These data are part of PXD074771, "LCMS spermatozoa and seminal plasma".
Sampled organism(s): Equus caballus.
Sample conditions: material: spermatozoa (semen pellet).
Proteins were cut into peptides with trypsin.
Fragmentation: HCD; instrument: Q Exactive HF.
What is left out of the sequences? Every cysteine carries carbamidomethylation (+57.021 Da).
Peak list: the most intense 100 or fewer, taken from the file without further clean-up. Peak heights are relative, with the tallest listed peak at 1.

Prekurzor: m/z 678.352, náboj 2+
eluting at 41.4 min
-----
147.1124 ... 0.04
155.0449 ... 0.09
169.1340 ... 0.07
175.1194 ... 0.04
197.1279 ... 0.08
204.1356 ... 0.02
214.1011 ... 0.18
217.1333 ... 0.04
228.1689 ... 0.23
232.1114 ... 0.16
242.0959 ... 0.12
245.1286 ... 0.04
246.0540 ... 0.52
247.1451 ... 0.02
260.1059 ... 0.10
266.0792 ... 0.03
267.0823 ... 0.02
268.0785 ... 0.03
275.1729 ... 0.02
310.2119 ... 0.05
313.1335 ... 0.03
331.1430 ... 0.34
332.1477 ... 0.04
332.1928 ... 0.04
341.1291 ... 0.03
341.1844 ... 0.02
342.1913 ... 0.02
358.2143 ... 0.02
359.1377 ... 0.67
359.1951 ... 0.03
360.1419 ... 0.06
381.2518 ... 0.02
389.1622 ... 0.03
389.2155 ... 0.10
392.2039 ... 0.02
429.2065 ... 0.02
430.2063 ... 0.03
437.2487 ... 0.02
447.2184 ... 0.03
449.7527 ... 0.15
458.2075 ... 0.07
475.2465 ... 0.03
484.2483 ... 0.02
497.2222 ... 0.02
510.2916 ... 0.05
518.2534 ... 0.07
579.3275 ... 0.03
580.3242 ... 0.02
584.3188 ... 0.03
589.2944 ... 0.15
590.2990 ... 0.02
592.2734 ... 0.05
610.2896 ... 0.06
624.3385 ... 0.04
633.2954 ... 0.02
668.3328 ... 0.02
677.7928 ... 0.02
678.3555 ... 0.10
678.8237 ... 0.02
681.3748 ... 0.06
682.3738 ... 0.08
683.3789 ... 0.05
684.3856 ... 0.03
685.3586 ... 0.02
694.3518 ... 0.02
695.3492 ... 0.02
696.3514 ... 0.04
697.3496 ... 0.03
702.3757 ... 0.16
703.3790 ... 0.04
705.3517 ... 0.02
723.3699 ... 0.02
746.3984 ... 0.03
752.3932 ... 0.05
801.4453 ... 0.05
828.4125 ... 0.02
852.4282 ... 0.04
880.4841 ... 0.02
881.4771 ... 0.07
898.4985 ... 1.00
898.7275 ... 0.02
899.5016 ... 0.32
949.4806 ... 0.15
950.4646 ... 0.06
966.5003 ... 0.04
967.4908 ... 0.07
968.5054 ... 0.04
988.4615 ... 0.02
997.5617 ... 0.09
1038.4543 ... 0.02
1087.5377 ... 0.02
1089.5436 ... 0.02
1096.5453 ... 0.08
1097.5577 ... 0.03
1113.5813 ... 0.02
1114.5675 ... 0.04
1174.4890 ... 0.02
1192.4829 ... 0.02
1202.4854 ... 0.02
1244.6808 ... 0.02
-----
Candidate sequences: {"[+27.9949]-CGLVPVLAENQK": "85%"}
Modified residues: formylation on the N-terminus; Chemical formula: C58H98N16O19S; Theoretical neutral mass: 1354.6915 Da; Intensity explained: 62%; Backbone bonds with an ion: 10 of 11; Measured neutral mass: 1354.689 Da
Peak assignments:
mz,ion
147.1124,y1
169.1340,VP-CO internal
197.1279,VP internal
246.0540,b2
275.1729,y2
310.2119,LVP internal
331.1430,a3
332.1477,a3 isotope
341.1291,b3-H2O
359.1377,b3
360.1419,b3 isotope
381.2518,PVLA internal
389.2155,y3
449.7527,y8^2
458.2075,b4
510.2916,PVLAE internal
518.2534,y4
589.2944,y5
590.2990,y5 isotope
624.3385,PVLAEN internal
678.3555,prec^2
702.3757,y6
703.3790,y6 isotope
801.4453,y7
880.4841,y8-H2O
881.4771,y8-NH3
898.4985,y8
899.5016,y8 isotope
949.4806,b9-H2O
967.4908,b9
997.5617,y9